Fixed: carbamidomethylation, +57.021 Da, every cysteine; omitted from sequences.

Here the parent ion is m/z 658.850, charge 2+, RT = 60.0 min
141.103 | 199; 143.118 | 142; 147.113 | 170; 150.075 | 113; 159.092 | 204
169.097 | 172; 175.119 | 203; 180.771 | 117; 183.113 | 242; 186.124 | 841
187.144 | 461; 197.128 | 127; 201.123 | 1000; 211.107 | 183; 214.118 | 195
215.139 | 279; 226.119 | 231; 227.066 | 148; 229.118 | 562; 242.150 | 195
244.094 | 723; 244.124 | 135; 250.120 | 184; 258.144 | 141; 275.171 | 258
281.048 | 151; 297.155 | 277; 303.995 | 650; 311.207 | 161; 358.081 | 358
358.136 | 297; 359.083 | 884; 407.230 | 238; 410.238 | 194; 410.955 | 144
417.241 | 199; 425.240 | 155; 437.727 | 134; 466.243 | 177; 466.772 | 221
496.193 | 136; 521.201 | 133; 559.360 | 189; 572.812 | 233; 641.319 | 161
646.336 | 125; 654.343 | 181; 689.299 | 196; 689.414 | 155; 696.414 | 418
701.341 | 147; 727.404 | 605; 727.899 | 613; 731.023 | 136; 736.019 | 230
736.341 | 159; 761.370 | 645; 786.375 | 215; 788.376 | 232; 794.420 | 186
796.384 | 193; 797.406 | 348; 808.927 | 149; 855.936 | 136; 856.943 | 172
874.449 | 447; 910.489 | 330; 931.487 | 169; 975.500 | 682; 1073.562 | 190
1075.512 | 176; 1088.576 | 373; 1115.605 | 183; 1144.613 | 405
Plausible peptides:
1) EVLTLDEEIQK (prob. 99%)
Formula: C57H97N13O22
Intensity explained: 24%
Bonds covered: 7 of 10
Precursor neutral mass: 1315.685 Da
Order not fixed by the main ion series: E1-V2, E7-I9
Assigned peaks:
147.113 → y1 +K
275.171 → y2 +Q
646.336 → y5 +EEI
761.370 → y6 +D
874.449 → y7 +L
437.727 → y7²⁺
975.500 → y8 +T
1088.576 → y9 +L
229.118 → b2 +EV
258.144 → y2-NH3
211.107 → b2-H2O
425.240 → b4-H2O
201.123 → a2

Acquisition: Source species: Danio rerio. Conditions of this sample: material: photoreceptor outer segments (retina); genotype: bbs1 knockout; time: adult, 5 months; extract: sucrose gradient enriched outer segments. Proteins were digested with trypsin. Measured on Q Exactive HF (HCD).